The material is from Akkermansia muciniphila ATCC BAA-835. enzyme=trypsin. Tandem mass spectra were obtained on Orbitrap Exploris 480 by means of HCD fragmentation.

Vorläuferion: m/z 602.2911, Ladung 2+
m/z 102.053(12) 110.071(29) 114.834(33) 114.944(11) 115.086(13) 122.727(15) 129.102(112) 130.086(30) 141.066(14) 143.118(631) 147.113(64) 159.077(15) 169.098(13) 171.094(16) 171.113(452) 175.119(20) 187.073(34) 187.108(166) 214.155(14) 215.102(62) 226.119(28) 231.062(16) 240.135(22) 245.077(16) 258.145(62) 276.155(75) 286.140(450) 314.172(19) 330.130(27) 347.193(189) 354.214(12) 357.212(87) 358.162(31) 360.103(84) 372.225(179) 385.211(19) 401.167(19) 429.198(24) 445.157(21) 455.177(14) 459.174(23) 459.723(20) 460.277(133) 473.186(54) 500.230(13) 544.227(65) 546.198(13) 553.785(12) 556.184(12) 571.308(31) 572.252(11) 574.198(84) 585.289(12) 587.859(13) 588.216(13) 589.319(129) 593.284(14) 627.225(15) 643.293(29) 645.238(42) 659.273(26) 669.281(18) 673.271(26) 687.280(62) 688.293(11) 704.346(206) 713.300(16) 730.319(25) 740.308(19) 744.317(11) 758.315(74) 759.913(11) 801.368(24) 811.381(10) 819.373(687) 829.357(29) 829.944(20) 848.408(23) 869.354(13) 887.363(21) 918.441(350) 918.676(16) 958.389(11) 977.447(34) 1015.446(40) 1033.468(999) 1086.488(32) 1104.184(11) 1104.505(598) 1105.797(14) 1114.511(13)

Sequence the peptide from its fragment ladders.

The precursor ion (m/z 602.2911, charge 2+) has a neutral mass of 1202.568 Da.

y series (read from the C-terminus; start 19.018, water plus a proton):
y1 147.113: +128.095 = K
y2 276.155: +129.042 = E
y3 347.193: +71.038 = A
y4 460.277: +113.084 = L/I
y5 589.319: +129.042 = E
y6 704.346: +115.027 = D
y7 819.373: +115.027 = D
y8 918.441: +99.068 = V
y9 1033.468: +115.027 = D
y10 1104.505: +71.037 = A
What is left from the last y ion to MH+: 99.07 = V

Stepping through the b ions from the N-terminus, beginning from a proton (1.007):
b2 171.113: +170.106 = possibly A + V, or G + L/I (order not shown)
b3 286.140: +115.027 = D
b4 385.211: +99.071 = V
b5 500.230: +115.019 = D

The assignment is VADVDDELAEK, and calculation gives its mass as 1202.567 Da. The ladders do not distinguish L from I.

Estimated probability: 0.99
Matched peaks: 147.113 y1+ +K, 276.155 y2+ +E, 347.193 y3+ +A, 460.277 y4+ +L, 589.319 y5+ +E, 704.346 y6+ +D, 819.373 y7+ +D, 918.441 y8+ +V, 459.723 y8++, 1033.468 y9+ +D, 1104.505 y10+ +A, 171.113 b2+ +VA, 286.140 b3+ +D, 385.211 b4+ +V, 500.230 b5+ +D, 129.102 y1-H2O+, 130.086 y1-NH3+, 571.308 y5-H2O+, 801.368 y7-H2O+, 1086.488 y10-H2O+, 143.118 a2+, 258.145 a3+, 357.212 a4+, 593.284 parent-H2O++, 187.108 internal DV-CO, 215.102 internal DV, 231.062 internal DD, 245.077 internal DE, 314.172 internal ELA, 330.130 internal DVD, 358.162 internal DEL, 360.103 internal DDE, 401.167 internal ADVD, 429.198 internal DELA, 445.157 internal DVDD, 459.174 internal VDDE, 473.186 internal DDEL